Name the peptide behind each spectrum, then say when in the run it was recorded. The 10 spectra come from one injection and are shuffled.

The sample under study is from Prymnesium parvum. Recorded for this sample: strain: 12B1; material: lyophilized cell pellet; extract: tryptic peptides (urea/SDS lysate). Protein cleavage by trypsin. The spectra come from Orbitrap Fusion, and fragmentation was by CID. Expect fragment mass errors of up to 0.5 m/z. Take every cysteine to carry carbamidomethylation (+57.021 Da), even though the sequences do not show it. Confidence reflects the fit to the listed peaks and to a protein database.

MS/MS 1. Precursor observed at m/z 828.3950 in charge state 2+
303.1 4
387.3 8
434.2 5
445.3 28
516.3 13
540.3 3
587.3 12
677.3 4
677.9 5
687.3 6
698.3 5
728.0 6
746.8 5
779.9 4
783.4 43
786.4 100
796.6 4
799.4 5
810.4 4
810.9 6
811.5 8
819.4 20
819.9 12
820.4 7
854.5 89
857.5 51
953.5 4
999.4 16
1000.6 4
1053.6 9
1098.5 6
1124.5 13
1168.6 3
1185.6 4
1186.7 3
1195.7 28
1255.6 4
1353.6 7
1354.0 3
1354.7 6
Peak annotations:
786.4  b(8)
857.5  b(9)
819.4  parent-H2O^2+
999.4  y(8)
1353.6  y(12)
1098.5  y(9)
728.0  y(13)^2+
698.3  y(5)
799.4  y(6)
434.2  y(3)
677.3  y(12)^2+
303.1  b(3)
1185.6  y(10)
1000.6  y(8) isotope
1186.7  y(10) isotope
1168.6  y(10)-NH3
540.3  b(6)-H2O
Suggested sequence: SNTPASVEATTYTWK (99%)
RT (min): 72.0

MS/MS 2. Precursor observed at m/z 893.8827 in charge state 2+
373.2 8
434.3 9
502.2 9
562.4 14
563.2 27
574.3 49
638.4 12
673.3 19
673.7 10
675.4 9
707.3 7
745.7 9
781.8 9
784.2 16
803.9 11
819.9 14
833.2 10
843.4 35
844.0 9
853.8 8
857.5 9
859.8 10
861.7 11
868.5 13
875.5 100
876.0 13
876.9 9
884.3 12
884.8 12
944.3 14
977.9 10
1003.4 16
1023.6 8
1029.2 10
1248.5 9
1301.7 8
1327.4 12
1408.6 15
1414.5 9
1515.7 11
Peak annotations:
574.3  y(5)
843.4  y(8)
673.3  y(6)
1003.4  y(9)
784.2  b(6)
1408.6  y(12)
944.3  b(7)
884.8  parent-H2O^2+
1327.4  b(11)
1515.7  b(13)
502.2  y(9)^2+
1414.5  b(12)
1248.5  y(11)
373.2  y(3)
Suggested sequence: SYQCNMCGLVNSTPR (99%)
RT (min): 71.6

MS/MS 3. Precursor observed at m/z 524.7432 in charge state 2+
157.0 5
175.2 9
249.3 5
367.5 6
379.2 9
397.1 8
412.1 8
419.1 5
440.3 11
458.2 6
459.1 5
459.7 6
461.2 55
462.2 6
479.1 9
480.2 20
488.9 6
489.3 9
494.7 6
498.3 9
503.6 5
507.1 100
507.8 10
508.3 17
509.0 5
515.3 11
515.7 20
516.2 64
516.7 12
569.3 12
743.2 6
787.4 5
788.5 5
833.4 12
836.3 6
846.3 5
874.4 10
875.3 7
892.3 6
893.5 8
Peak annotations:
516.2  parent-H2O^2+
480.2  y(4)
569.3  b(5)
440.3  b(4)
874.4  b(8)
175.2  y(1)
875.3  b(8) isotope
892.3  y(8)
157.0  y(1)-H2O
Suggested sequence: RGPEESSMR (99%)
RT (min): 6.7

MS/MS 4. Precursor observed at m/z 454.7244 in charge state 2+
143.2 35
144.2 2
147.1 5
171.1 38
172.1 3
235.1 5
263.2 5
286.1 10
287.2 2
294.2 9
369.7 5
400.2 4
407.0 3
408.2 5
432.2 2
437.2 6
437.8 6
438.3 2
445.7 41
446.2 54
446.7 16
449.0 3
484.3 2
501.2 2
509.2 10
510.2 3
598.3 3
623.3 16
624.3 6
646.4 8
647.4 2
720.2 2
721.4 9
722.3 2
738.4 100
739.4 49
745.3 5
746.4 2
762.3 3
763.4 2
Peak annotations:
738.4  y(6)
739.4  y(6) isotope
445.7  parent-H2O^2+
171.1  b(2)
143.2  a(2)
623.3  y(5)
509.2  y(4)
286.1  b(3)
294.2  y(2)
721.4  y(6)-NH3
624.3  y(5) isotope
369.7  y(6)^2+
147.1  y(1)
408.2  y(3)
745.3  b(7)-NH3
400.2  b(4)
762.3  b(7)
510.2  y(4) isotope
598.3  b(6)-NH3
722.3  y(6)-NH3 isotope
746.4  b(7)-NH3 isotope
484.3  b(5)-NH3
501.2  b(5)
763.4  b(7) isotope
Suggested sequence: GLDNTNFK (99%)
RT (min): 36.0

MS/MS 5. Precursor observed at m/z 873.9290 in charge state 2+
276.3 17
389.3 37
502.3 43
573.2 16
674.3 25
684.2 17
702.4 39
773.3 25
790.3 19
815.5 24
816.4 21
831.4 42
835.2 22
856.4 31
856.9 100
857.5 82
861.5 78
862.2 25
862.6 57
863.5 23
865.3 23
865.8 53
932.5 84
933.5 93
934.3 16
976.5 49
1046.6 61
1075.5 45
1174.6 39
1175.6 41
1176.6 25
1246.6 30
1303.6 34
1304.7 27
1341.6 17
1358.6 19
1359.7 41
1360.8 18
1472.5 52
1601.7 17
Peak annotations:
932.5  y(8)
861.5  y(7)
1046.6  b(9)
865.8  parent-NH3^2+
502.3  y(4)
1174.6  y(10)
702.4  b(6)
389.3  y(3)
1303.6  y(11)
1304.7  y(11) isotope
674.3  a(6)
815.5  b(7)
865.3  parent-H2O^2+
1358.6  b(12)
276.3  y(2)
1341.6  b(12)-NH3
684.2  b(6)-H2O
573.2  b(5)
Suggested sequence: LSDQEELACQALIEK (99%)
RT (min): 81.5

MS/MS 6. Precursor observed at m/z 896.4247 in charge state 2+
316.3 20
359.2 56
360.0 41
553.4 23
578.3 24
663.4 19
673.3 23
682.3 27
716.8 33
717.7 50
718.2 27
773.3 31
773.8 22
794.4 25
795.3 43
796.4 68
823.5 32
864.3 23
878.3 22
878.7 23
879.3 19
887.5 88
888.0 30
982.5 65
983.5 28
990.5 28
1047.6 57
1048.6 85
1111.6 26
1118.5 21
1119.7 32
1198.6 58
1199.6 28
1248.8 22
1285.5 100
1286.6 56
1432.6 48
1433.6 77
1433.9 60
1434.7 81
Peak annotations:
1285.5  y(12)
887.5  parent-H2O^2+
1433.6  b(13)
796.4  y(7)
982.5  y(9)
1198.6  y(11)
1286.6  y(12) isotope
359.2  y(3)
1432.6  y(13)
716.8  y(13)^2+
823.5  b(15)^2+
773.3  y(14)^2+
1199.6  y(11) isotope
983.5  y(9) isotope
682.3  y(6)
1111.6  y(10)
553.4  y(5)
878.3  y(8)-NH3
663.4  b(6)-H2O
Suggested sequence: VFLFSSESVNEGHPDK (99%)
RT (min): 73.4

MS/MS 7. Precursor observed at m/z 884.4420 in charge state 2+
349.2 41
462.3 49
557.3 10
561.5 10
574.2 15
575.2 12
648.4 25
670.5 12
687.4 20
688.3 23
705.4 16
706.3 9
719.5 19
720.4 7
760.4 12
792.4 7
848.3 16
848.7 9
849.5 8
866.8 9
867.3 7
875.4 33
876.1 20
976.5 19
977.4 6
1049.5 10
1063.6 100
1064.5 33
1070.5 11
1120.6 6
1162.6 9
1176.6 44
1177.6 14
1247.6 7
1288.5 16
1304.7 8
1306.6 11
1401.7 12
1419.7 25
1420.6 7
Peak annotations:
1063.6  y(10)
462.3  y(4)
1176.6  y(11)
349.2  y(3)
1064.5  y(10) isotope
875.4  parent-H2O^2+
1419.7  b(14)
648.4  y(6)
688.3  b(7)-NH3
687.4  b(7)-H2O
719.5  y(7)
976.5  y(9)
705.4  b(7)
848.3  y(8)
1288.5  b(13)-H2O
574.2  b(6)-H2O
1177.6  y(11) isotope
1401.7  b(14)-H2O or y(14)-NH3
760.4  y(15)^2+
1306.6  b(13)
561.5  y(5)
1049.5  b(10)
706.3  b(7) isotope
1304.7  y(13)
792.4  b(8)
1247.6  y(12)
720.4  y(7) isotope
1420.6  b(14) isotope
977.4  y(9) isotope
1120.6  b(11)
Suggested sequence: TFTNGAISQEASVISSR (99%)
RT (min): 80.6

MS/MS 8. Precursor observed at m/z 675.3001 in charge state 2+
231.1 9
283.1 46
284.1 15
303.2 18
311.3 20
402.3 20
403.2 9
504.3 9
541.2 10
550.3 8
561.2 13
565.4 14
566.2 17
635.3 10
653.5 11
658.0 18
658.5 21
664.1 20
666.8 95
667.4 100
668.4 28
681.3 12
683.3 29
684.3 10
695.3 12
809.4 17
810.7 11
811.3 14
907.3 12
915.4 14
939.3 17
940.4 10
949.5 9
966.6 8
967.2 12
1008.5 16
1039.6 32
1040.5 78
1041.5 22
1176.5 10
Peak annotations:
666.8  parent-H2O^2+
283.1  a(2)
1039.6  y(8)
311.3  b(2)
402.3  y(3)
303.2  y(2)
809.4  y(6)
565.4  y(4)
541.2  b(4)
Suggested sequence: YFTEEDYVQR (99%)
RT (min): 64.8

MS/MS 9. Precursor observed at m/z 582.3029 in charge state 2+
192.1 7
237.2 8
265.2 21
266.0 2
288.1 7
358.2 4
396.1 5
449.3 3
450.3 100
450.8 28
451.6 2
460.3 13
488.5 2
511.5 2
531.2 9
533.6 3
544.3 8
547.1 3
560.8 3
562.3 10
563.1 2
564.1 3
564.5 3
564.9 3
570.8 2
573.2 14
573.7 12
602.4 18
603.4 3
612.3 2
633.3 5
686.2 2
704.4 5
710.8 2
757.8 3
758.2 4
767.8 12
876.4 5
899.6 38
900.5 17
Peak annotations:
450.3  y(9)^2+
899.6  y(9)
265.2  b(2)
602.4  y(6)
900.5  y(9) isotope
573.2  parent-H2O^2+
460.3  y(4)
562.3  b(5)
531.2  y(5)
237.2  a(2)
544.3  b(5)-H2O
288.1  y(2)
704.4  b(7)
876.4  b(9)
633.3  b(6)
358.2  y(7)^2+
449.3  b(4)
603.4  y(6) isotope
Suggested sequence: YTPSLAAGDLR (99%)
RT (min): 65.1

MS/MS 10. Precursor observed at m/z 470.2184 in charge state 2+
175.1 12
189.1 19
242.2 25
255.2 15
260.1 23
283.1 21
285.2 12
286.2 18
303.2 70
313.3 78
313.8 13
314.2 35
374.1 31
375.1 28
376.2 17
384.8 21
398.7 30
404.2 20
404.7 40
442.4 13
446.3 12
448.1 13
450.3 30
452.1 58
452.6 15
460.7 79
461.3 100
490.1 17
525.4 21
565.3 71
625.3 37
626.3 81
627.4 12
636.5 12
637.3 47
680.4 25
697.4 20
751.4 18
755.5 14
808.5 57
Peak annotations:
461.3  parent-H2O^2+
565.3  y(4)
808.5  y(7)
404.7  y(7)^2+
450.3  y(3)
242.2  b(3)-H2O
680.4  y(5)
260.1  b(3)
283.1  y(4)^2+
189.1  b(2)
751.4  y(6)
490.1  b(5)
Suggested sequence: MGADDRFK (99%)
RT (min): 21.5